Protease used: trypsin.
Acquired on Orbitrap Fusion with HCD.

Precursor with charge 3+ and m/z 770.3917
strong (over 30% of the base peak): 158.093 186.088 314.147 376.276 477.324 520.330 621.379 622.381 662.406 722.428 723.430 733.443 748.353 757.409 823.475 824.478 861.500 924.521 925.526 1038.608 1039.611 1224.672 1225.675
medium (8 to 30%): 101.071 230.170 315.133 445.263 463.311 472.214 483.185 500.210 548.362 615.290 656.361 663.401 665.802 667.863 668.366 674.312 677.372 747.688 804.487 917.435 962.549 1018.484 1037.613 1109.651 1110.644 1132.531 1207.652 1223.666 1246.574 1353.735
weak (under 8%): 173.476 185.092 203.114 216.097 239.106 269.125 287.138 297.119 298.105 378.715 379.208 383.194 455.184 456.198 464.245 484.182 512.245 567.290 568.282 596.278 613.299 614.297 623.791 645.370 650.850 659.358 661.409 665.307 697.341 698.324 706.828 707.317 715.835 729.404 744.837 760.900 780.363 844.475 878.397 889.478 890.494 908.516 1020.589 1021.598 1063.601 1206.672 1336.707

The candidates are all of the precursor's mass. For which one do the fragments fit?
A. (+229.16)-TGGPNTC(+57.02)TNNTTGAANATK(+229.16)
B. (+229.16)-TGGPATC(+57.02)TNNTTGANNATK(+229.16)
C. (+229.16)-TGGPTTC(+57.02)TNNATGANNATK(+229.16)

Candidate A, (+229.16)-TGGPNTC(+57.02)TNNTTGAANATK(+229.16).

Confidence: 99%
Assignments:
ion	m/z
y4	662.406
y7	861.500
y5	733.443
y2	477.324
y1	376.276
GAAN internal	314.147
b6	757.409
y3	548.362
y8	962.549
b5	656.361
b7	917.435
cleaved tag	230.170
b8	1018.484
b9	1132.531
b10	1246.574
y6	804.487
b3	445.263
GPN internal	269.125
y9	1063.601
NAT internal	287.138
y7-NH3	844.475